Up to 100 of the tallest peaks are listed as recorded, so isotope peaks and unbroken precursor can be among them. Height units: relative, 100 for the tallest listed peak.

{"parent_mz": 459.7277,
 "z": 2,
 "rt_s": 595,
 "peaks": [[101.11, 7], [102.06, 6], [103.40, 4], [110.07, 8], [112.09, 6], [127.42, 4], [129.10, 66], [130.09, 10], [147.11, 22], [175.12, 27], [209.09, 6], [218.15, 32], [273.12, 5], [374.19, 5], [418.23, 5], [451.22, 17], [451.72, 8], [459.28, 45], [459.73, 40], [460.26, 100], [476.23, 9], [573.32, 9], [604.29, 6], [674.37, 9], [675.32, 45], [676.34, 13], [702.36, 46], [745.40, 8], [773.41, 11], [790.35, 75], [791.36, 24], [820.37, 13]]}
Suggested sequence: KDAQWDR, 0.99
PTMs: none; Elemental formula: C39H59N13O13; Monoisotopic mass: 917.4355 Da; Mass error: +5.8 ppm; Matched intensity: 39%; Cleavages seen: 5 of 6; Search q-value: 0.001; From protein: Uncharacterized protein (C3Y92_20475, A0A4P6I691); Position in protein: 7-13; Stretches of unproven order: W5-D6
Fragment annotation:
a1: 101.11
R-NH3 immonium: 112.09
y1: 175.12
y2-NH3: 273.12
p-NH3^2: 451.22
p-NH3^2 13C: 451.72
p^2: 459.73
y3: 476.23
y4: 604.29
y5: 675.32
y6: 790.35
y6 13C: 791.36

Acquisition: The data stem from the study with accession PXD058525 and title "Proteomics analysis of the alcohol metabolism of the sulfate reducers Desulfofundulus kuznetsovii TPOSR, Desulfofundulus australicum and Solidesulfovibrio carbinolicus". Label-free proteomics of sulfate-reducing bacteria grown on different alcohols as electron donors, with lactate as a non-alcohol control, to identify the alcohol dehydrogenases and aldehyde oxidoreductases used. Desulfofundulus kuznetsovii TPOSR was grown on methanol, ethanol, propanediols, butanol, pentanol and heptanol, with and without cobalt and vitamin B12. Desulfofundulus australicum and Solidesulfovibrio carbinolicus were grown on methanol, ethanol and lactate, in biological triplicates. Sample details: material: cells; genotype: wild type; treatment: electron donor: methanol; dose: 20 mM; medium: sulfate basal medium with cobalt and vitamin B12; time: mid-exponential phase. Proteins were digested with trypsin. Instrument = Orbitrap Exploris 480; fragmentation = HCD.